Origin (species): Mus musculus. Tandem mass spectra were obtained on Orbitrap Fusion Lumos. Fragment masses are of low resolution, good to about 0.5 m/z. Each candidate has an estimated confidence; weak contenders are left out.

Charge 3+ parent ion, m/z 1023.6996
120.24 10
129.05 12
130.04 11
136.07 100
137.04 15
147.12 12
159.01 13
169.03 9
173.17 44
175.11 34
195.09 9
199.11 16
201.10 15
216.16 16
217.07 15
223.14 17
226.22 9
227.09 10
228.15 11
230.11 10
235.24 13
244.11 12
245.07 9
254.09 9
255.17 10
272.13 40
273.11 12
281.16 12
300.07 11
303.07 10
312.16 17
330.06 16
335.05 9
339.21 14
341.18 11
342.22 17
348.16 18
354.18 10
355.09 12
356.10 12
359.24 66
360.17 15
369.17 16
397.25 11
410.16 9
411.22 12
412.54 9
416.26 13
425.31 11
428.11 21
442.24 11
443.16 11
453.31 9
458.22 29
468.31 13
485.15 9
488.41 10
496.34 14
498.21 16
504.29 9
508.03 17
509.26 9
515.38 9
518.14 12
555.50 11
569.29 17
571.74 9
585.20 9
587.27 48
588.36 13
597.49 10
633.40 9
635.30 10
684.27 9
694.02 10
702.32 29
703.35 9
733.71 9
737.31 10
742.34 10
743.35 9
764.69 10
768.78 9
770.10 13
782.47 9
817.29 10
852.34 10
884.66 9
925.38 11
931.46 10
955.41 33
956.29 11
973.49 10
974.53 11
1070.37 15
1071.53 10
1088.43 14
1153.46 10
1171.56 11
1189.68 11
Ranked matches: unidentified